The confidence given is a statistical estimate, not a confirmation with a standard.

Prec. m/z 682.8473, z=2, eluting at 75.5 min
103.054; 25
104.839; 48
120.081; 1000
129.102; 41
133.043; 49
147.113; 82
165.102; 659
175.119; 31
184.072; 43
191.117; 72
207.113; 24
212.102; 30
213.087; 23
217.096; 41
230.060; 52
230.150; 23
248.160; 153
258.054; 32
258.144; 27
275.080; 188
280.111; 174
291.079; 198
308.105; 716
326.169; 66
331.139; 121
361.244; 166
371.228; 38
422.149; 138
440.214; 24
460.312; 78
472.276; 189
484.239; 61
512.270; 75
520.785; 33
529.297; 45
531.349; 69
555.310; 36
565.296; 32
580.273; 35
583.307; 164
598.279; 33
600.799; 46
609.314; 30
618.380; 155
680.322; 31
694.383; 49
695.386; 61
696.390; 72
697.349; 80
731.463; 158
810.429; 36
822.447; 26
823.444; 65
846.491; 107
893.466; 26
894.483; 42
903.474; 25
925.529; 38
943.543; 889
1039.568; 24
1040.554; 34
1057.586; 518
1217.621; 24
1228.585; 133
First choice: FC[Carbamidomethyl]NPDLSAVITK (high)
Modifications: carbamidomethylation on C2 | Theoretical neutral mass: 1363.6806 Da | Matched intensity: 72% | Bonds covered: 11 of 11 | Protein: Alpha-1,4 glucan phosphorylase (AXG93_4145s1050, A0A176WM91) | Position in protein: 603-614 | Order taken from the database: none
Annotation: {"imm F": 120.08, "y1-H2O": 129.10, "imm C(cam)": 133.04, "y1": 147.11, "NP internal": 212.10, "PD internal": 213.09, "y2-H2O": 230.15, "y2": 248.16, "SAV internal": 258.14, "C[Carbamidomethyl]N internal": 275.08, "a2": 280.11, "b2": 308.11, "PDL internal": 326.17, "y3": 361.24, "LSAV internal": 371.23, "b3": 422.15, "NPDL internal": 440.21, "y4": 460.31, "y9++": 472.28, "PDLSA internal": 484.24, "y10-NH3++": 520.79, "y10++": 529.30, "y5": 531.35, "PDLSAV internal": 583.31, "y11-NH3++": 600.80, "y11++": 609.31, "y6": 618.38, "y7": 731.46, "y8": 846.49, "y9-H2O": 925.53, "y9": 943.54, "y10-H2O": 1039.57, "y10-NH3": 1040.55, "y10": 1057.59, "y11": 1217.62}

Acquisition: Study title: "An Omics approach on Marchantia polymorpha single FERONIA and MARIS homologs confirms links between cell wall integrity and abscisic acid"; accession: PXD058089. Species: Marchantia polymorpha. Recorded for this sample: run type: fraction series; material: thallus with rhizoids; pooled conditions: Tak-1, Tak-2, Mpfer-1, Mpmri-1; extract: strong cation exchange fractionation; fraction: SCX fraction 6. Peptides were generated by digestion with trypsin. The peptide ions were fragmented by HCD; the mass spectrometer was Q Exactive Plus.